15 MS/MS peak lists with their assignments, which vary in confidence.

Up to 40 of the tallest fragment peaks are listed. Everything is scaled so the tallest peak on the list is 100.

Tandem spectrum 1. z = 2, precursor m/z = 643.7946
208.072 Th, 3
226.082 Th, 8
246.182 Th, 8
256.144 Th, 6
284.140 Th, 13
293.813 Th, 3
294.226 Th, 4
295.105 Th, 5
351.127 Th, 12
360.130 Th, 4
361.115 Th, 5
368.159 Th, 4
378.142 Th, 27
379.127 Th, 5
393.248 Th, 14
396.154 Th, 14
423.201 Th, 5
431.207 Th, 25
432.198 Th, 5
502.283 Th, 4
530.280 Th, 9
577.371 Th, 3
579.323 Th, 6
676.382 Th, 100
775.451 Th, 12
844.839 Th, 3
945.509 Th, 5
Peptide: ENS[+79.9663]TVPWFVK (70%); alternatively ENST[+79.9663]VPWFVK (30%)
The fragments leave the site open.
Explained peaks under the best match: 676.38 [y5] | 431.21 [internal PWF] | 393.25 [y3] | 284.14 [internal PW] | 775.45 [y6] | 530.28 [y9-H3PO4²⁺] | 246.18 [y2] | 226.08 [b2-H2O] | 256.14 [internal PW-CO] | 579.32 [y4] | 945.51 [y8-H3PO4]

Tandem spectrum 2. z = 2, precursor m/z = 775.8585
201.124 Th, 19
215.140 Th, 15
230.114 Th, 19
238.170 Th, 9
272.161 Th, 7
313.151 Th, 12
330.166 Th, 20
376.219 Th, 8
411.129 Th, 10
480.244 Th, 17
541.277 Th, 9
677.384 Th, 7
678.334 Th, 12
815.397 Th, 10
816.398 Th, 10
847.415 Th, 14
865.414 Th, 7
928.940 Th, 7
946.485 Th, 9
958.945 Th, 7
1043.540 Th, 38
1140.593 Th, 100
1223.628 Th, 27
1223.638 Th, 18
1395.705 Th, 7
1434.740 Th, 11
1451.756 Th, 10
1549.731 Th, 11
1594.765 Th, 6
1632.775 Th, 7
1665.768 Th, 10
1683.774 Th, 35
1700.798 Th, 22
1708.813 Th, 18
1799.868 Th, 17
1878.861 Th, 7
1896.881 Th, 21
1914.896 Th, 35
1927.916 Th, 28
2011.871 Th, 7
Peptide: TQT[+79.9663]PPVEENVTQK (99%)
Share of listed intensity explained: 36%
Explained peaks: 1140.59 [y10] | 1043.54 [y9] | 1223.63 [y11-H3PO4] | 230.11 [b2] | 847.42 [y7] | 313.15 [b3-H3PO4] | 411.13 [b3] | 946.49 [y8] | 376.22 [y3]

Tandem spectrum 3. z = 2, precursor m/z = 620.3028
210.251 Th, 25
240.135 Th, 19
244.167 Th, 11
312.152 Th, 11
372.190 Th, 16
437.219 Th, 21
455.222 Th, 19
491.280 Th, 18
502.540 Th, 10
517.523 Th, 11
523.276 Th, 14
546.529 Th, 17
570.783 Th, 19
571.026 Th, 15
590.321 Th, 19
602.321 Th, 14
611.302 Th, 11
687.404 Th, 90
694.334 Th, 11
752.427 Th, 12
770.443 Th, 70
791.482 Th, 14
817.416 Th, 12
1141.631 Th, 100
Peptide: GGEKT[+79.9663]PVSGSLK (90%)
Share of listed intensity explained: 39%
Explained peaks: 687.40 [y7] | 770.44 [y8-H3PO4] | 455.22 [b5-H3PO4] | 491.28 [y5] | 372.19 [b4] | 611.30 [prec-H2O²⁺]

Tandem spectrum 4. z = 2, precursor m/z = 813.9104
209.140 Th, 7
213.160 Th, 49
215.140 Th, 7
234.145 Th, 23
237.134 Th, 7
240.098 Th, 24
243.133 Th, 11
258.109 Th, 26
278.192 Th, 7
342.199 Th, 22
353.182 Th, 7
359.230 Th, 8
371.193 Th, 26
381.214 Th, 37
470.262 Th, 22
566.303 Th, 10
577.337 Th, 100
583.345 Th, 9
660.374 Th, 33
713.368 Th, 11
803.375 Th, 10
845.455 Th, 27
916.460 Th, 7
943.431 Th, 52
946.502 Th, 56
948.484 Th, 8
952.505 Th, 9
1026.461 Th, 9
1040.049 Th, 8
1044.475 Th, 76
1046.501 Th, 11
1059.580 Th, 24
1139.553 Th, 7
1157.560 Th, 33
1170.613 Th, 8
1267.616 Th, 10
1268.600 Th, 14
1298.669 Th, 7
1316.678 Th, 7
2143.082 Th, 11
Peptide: VLEQLTGQT[+79.9663]PVFSK (99%)
Share of listed intensity explained: 83%
Explained peaks: 577.34 [y5] | 1044.48 [y9] | 946.50 [y9-H3PO4] | 943.43 [y8] | 213.16 [b2] | 381.21 [y3] | 660.37 [y6-H3PO4] | 1157.56 [y10] | 845.46 [y8-H3PO4] | 258.11 [internal EQ] | 371.19 [internal LEQ] | 240.10 [internal EQ-H2O] | 1059.58 [y10-H3PO4] | 234.15 [y2] | 470.26 [b4] | 1268.60 [y11-NH3] | 243.13 [internal LE] | 1267.62 [y11-H2O] | 1026.46 [y9-H2O] | 583.35 [b5] | 952.51 [b9-H3PO4] | 353.18 [internal LEQ-H2O] | 1316.68 [y12-H3PO4] | 1139.55 [y10-H2O] | 215.14 [internal LT]

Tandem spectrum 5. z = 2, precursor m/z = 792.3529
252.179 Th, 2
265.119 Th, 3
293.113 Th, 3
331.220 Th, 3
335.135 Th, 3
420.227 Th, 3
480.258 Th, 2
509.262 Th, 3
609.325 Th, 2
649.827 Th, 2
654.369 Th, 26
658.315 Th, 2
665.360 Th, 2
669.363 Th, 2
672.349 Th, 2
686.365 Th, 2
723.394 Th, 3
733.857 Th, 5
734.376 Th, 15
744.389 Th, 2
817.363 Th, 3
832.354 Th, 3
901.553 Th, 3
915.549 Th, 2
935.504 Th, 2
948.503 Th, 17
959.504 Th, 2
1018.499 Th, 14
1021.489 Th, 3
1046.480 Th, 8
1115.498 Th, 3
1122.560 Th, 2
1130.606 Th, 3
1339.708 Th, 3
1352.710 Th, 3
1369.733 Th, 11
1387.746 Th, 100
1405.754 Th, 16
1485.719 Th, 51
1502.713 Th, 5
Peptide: GLSLS[+79.9663]PQS[+79.9663]PPERR (80%); alternatively GLS[+79.9663]LSPQS[+79.9663]PPERR (15%)
The fragments leave the site open.
Explained peaks under the best match: 654.37 [y5] | 948.50 [y8-H3PO4] | 1046.48 [y8] | 832.35 [b8-H3PO4] | 331.22 [y2] | 723.39 [y6-H3PO4] | 1115.50 [y9-H3PO4] | 665.36 [b7-H3PO4] | 658.32 [y11-H3PO4²⁺]

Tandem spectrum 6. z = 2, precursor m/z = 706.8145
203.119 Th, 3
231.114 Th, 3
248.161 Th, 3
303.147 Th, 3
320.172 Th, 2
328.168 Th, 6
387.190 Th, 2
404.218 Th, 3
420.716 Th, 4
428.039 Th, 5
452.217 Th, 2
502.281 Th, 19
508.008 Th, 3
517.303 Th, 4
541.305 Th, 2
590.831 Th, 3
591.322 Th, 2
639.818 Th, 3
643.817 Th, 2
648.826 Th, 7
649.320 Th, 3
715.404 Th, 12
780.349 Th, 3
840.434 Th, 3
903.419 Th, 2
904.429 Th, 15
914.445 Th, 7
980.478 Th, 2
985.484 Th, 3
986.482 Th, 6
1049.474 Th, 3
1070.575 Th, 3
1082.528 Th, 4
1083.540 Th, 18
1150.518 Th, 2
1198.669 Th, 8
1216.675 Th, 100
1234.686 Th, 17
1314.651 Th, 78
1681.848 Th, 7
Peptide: YRLS[+79.9663]PTLS[+79.9663]STK (35%); alternatively YRLS[+79.9663]PTLSS[+79.9663]TK (30%); alternatively YRLS[+79.9663]PT[+79.9663]LSSTK (20%); alternatively something else (15%)
The fragments leave the site open.
Explained peaks under the best match: 502.28 [b4-H3PO4] | 715.40 [y7-H3PO4] | 517.30 [y5-H3PO4] | 404.22 [y4-H3PO4] | 248.16 [y2] | 303.15 [b2-NH3] | 780.35 [b6-H2O] | 320.17 [b2] | 980.48 [b8-H3PO4]

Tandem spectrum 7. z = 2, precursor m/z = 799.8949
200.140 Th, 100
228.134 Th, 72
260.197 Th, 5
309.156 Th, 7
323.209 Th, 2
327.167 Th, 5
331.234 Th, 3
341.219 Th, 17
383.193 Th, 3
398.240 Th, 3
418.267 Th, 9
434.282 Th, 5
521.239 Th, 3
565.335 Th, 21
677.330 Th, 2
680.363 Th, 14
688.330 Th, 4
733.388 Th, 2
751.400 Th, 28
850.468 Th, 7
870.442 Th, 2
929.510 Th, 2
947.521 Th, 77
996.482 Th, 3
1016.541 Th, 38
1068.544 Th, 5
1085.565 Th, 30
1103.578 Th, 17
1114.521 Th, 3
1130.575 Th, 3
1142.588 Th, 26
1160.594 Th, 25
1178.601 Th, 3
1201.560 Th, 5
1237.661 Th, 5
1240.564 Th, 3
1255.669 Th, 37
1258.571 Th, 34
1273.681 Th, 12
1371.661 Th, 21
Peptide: NIIGSS[+79.9663]PVADFSAIK (99%)
Share of listed intensity explained: 80%
Explained peaks: 200.14 [a2] | 947.52 [y9] | 228.13 [b2] | 1016.54 [y10-H3PO4] | 1258.57 [y12] | 751.40 [y7] | 1160.59 [y12-H3PO4] | 1371.66 [y13] | 565.34 [y5] | 1103.58 [y11-H3PO4] | 341.22 [b3] | 680.36 [y6] | 1273.68 [y13-H3PO4] | 418.27 [y4] | 850.47 [y8] | 1201.56 [y11] | 260.20 [y2] | 398.24 [b4] | 1114.52 [y10] | 331.23 [y3] | 383.19 [internal PVAD] | 1240.56 [y12-H2O] | 677.33 [y13-H2O²⁺] | 323.21 [b3-H2O] | 929.51 [y9-H2O] | 733.39 [y7-H2O]

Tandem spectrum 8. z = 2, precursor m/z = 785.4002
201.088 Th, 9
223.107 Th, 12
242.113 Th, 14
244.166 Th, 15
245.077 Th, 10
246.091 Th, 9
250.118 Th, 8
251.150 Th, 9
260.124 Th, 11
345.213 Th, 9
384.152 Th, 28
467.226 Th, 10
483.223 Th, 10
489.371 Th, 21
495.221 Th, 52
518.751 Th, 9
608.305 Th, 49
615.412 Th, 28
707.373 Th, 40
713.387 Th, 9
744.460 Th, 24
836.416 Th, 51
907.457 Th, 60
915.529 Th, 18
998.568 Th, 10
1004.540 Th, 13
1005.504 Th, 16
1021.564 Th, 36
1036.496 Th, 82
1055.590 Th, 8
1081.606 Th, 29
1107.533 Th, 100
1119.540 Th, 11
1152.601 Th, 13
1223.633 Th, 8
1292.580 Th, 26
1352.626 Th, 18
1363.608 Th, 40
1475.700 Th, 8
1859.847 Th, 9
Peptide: TTGITT[+79.9663]PVASVAFPK (60%); alternatively TTGIT[+79.9663]TPVASVAFPK (20%); alternatively T[+79.9663]TGITTPVASVAFPK (5%)
The fragments leave the site open.
Explained peaks under the best match: 1081.61 [b12-H3PO4] | 915.53 [y9] | 244.17 [y2] | 242.11 [b3-H2O] | 260.12 [b3] | 998.57 [y10-H3PO4]

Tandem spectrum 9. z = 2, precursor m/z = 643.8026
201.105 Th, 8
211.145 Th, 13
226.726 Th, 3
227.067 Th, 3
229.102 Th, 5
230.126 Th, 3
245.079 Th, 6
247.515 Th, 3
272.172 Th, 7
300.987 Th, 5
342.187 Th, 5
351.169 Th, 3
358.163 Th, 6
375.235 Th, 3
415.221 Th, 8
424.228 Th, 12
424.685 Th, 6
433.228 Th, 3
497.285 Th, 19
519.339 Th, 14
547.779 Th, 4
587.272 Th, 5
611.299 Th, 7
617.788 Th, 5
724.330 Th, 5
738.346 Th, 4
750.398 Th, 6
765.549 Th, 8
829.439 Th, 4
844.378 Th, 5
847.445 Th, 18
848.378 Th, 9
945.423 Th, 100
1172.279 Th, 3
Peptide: IPMPPSS[+79.9663]PQPR (80%); alternatively IPMPPS[+79.9663]SPQPR (15%)
The fragments leave the site open.
Explained peaks under the best match: 945.42 [y8] | 497.29 [y4] | 847.45 [y8-H3PO4] | 211.15 [b2] | 424.23 [y8-H3PO4²⁺] | 848.38 [y7] | 201.11 [internal PM-CO] | 272.17 [y2] | 424.69 [y7²⁺] | 750.40 [y7-H3PO4] | 229.10 [internal PM] | 342.19 [b3]

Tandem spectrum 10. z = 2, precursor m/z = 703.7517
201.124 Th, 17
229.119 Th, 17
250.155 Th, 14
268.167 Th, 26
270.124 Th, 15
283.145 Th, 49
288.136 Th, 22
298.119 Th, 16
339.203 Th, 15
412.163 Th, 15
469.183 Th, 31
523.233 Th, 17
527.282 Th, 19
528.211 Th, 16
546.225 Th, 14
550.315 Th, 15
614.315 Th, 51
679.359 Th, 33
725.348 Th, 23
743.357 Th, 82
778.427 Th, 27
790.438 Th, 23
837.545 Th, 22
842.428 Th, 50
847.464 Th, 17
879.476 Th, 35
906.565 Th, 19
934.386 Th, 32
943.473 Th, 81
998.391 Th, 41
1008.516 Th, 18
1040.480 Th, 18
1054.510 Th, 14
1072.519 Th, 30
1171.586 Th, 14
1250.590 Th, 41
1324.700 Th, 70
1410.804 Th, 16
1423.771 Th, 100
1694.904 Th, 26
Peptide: YFDS[+79.9663]GDYNM[+15.9949]AK (60%); alternatively something else (40%)
Explained peaks: 283.15 [a2] | 998.39 [y9-H3PO4] | 201.12 [y2-NH3]

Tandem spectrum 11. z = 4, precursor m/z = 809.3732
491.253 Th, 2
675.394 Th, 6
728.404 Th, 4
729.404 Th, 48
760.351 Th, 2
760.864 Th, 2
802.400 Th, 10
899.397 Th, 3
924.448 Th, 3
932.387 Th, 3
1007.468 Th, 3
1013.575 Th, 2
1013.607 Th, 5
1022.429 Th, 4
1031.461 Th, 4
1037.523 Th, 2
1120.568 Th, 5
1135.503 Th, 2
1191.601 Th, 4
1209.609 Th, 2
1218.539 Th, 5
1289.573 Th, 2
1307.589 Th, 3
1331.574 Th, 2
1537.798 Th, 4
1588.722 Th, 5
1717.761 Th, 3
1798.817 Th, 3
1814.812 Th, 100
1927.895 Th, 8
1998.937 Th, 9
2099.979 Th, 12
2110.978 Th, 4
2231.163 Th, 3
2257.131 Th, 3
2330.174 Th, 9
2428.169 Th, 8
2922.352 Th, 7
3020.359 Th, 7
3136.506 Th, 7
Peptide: LTHS[+79.9663]LSTSDITAIPEKENEGNDVPDC[+57.0215]RR (35%); alternatively LT[+79.9663]HSLSTSDITAIPEKENEGNDVPDC[+57.0215]RR (20%); alternatively LTHSLS[+79.9663]TSDITAIPEKENEGNDVPDC[+57.0215]RR (20%); alternatively LTHSLSTS[+79.9663]DITAIPEKENEGNDVPDC[+57.0215]RR (10%); alternatively something else (15%)
The fragments leave the site open.
Explained peaks under the best match: 1814.81 [y15] | 2099.98 [y18] | 802.40 [y6] | 1998.94 [y17] | 1927.90 [y16] | 2922.35 [y26-H3PO4] | 3020.36 [y26] | 1218.54 [b11-H2O] | 1588.72 [y13] | 1031.46 [y8] | 1022.43 [b9] | 1717.76 [y14] | 1307.59 [b12] | 924.45 [b9-H3PO4] | 899.40 [y15-NH3²⁺] | 1007.47 [y26³⁺] | 1289.57 [b12-H2O] | 491.25 [y3] | 1037.52 [b10-H3PO4] | 1209.61 [b12-H3PO4] | 1135.50 [b10] | 1331.57 [y11]

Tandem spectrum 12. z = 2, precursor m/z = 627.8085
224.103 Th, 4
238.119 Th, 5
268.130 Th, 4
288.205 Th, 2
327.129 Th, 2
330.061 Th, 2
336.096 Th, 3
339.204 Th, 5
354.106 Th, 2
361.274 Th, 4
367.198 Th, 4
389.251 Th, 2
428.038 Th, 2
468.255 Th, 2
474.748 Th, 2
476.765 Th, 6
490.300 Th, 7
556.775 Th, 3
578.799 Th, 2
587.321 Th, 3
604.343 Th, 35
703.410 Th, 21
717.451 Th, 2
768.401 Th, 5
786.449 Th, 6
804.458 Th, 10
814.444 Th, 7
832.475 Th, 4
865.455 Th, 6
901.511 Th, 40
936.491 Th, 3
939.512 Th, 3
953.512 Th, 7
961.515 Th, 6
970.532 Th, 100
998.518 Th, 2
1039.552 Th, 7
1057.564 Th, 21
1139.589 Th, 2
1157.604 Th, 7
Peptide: VSS[+79.9663]PTVNTTLR (90%); alternatively VS[+79.9663]SPTVNTTLR (10%)
The fragments leave the site open.
Share of listed intensity explained: 71%
Explained peaks under the best match: 970.53 [y9-H3PO4] | 901.51 [y8] | 604.34 [y5] | 703.41 [y6] | 1057.56 [y10-H3PO4] | 804.46 [y7] | 490.30 [y4] | 786.45 [y7-H2O] | 336.10 [b3-H2O] | 587.32 [y5-NH3] | 389.25 [y3] | 288.21 [y2] | 354.11 [b3]

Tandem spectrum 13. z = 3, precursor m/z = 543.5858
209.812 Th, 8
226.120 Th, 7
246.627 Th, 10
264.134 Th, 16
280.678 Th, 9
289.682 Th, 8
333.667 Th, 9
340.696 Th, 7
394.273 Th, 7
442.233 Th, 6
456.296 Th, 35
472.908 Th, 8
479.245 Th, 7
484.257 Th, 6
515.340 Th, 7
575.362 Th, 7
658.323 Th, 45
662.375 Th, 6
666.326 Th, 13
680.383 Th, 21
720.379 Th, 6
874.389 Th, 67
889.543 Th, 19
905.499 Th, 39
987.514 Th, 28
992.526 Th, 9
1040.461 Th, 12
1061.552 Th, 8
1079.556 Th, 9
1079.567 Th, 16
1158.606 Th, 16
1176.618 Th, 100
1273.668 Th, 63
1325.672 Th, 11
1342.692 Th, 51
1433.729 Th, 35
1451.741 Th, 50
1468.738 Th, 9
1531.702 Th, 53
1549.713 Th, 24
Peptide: TSS[+79.9663]PPSSPQHSPALR (70%); alternatively TS[+79.9663]SPPSSPQHSPALR (20%); alternatively T[+79.9663]SSPPSSPQHSPALR (10%)
The fragments leave the site open.
Explained peaks under the best match: 1176.62 [y11] | 1273.67 [y12] | 1342.69 [y13-H3PO4] | 905.50 [y8] | 456.30 [y4] | 680.38 [y6] | 1158.61 [y11-H2O] | 992.53 [y9] | 1079.56 [y10] | 1061.55 [y10-H2O] | 340.70 [y6²⁺] | 226.12 [internal PQ] | 662.38 [y6-H2O]

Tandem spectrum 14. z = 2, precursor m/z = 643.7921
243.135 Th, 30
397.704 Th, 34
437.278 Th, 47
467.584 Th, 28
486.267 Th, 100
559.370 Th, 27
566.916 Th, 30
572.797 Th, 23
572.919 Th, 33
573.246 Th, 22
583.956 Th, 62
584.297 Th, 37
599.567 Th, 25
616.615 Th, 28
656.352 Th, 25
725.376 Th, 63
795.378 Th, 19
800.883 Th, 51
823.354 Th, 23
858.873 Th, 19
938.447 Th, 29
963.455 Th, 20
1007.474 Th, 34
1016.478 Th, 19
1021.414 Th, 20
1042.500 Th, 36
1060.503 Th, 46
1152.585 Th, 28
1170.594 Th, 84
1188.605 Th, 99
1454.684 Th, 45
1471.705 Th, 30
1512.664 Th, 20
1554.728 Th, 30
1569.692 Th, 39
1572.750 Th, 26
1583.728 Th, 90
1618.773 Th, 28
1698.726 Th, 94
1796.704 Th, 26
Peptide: no peptide assigned

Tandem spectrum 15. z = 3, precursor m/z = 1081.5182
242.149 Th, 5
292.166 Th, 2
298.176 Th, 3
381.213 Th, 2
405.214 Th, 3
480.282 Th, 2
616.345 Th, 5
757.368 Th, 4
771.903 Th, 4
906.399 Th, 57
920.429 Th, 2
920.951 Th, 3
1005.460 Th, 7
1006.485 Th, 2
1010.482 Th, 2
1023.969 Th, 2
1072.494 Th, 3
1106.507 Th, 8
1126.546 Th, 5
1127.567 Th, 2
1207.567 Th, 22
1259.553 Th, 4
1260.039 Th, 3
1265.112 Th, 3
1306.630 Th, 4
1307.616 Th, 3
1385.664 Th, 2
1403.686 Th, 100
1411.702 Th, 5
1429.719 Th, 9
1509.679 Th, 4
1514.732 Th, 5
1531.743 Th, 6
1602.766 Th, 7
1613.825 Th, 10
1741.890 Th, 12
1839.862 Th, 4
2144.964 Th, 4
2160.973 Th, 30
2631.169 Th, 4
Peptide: LQYKT[+79.9663]PPPSYNSALAQPVTTVPSMGETER (85%); alternatively something else (15%)
Share of listed intensity explained: 79%
Explained peaks: 1403.69 [y13] | 906.40 [y8] | 1207.57 [y11] | 1741.89 [b16-H3PO4] | 1613.83 [b15-H3PO4] | 1429.72 [b13-H3PO4] | 1106.51 [y10] | 1602.77 [y15] | 1005.46 [y9] | 1531.74 [y14] | 242.15 [b2] | 616.35 [b5-H3PO4] | 1514.73 [y14-NH3] | 757.37 [y14-H2O²⁺] | 771.90 [b14-H3PO4²⁺] | 1306.63 [y12] | 1509.68 [b13-H2O] | 1839.86 [b16] | 405.21 [b3] | 298.18 [internal PVT] | 1265.11 [y24²⁺] | 1385.66 [y13-H2O] | 920.43 [b16²⁺] | 292.17 [internal YK]

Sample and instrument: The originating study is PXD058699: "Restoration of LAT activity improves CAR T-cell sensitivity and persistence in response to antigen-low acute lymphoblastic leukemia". The material is from Homo sapiens. Protein digestion was performed with trypsin. Mass spectrometer used: Q Exactive HF-X. Note that fragments of known charge are reported as if singly charged.